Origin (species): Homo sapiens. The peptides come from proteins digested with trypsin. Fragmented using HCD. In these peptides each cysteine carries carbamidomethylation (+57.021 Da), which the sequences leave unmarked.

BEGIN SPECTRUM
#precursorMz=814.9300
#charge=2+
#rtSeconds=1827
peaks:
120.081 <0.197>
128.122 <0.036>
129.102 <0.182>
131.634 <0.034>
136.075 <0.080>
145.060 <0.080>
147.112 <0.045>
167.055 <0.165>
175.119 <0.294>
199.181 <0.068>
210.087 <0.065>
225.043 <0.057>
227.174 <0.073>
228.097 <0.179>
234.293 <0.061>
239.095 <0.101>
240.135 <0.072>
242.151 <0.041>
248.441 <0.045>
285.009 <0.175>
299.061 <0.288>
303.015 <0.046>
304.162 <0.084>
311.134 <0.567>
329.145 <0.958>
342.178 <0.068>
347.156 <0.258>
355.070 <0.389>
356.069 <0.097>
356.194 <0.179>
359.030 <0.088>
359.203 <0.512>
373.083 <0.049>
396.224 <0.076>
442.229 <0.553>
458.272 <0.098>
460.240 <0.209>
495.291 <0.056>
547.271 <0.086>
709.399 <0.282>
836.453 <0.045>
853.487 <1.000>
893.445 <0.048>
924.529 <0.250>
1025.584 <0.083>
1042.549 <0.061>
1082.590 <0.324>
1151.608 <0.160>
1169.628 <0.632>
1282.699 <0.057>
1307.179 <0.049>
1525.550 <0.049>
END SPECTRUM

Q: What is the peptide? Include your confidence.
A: [Carbamyl]-TTTLSGTAPAAGVVPSR - 99%

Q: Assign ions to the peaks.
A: 145.060 = b1, 175.119 = y1, 228.097 = b2-H2O, 240.135 = internal APA, 329.145 = b3-H2O, 342.178 = y3-NH3, 347.156 = b3, 359.203 = y3, 396.224 = internal PAAGV, 442.229 = b4-H2O, 458.272 = y4, 460.240 = b4, 495.291 = internal PAAGVV, 547.271 = b5, 836.453 = y9-NH3, 853.487 = y9, 924.529 = y10, 1025.584 = y11, 1082.590 = y12, 1151.608 = y13-H2O, 1169.628 = y13, 1282.699 = y14